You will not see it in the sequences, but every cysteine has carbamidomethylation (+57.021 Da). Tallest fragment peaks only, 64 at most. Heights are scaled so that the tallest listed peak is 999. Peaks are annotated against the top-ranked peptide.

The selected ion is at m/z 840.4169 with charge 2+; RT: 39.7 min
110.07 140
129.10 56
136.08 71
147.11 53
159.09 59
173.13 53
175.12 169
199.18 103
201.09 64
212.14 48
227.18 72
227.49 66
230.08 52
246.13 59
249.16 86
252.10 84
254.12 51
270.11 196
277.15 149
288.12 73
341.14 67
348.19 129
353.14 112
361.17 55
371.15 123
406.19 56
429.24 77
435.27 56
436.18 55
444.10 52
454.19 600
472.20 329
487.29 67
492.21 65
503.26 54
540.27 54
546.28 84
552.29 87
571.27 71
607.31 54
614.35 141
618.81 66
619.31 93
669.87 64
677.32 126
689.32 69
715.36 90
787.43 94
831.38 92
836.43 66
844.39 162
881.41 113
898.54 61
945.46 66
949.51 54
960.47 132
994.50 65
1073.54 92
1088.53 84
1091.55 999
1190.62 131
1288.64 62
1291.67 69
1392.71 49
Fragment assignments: imm(H) (110.07); y1-H2O (129.10); imm(Y) (136.08); y1 (147.11); b2 (201.09); b3-H2O (270.11); b4-H2O (371.15); b5-H2O (472.20); y4 (540.27); y9^2+ (546.28); internal PLGFH (552.29); b6-H2O (571.27); y5 (677.32); internal PLGFHY (715.36); y7 (881.41); y8 (994.50); y9-H2O (1073.54); y9 (1091.55); y10 (1190.62); y11 (1291.67); y12 (1392.71)
Match: [+42.0106]-ASSTTVPLGFHYETK, confident
Modifications: acetylation on the N-terminus | Monoisotopic mass: 1678.8203 Da | Precursor error: -0.6 ppm | Intensity explained: 44% | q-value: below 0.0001 | Source protein: BCL2 like 13 (BCL2L13, A0AAA9SC71) | Species: Bos taurus | Residues the ladder does not order: A1-S2, G9-F10, Y12-T14

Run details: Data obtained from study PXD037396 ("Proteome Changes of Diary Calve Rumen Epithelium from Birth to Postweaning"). The sample under study is from Bos taurus. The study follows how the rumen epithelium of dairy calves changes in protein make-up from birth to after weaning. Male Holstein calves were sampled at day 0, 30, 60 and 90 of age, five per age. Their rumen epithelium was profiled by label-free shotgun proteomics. Sample details: strain: Holstein; material: rumen epithelium. Digestion enzyme: trypsin. Precursors were fragmented using HCD; instrument: Q Exactive HF.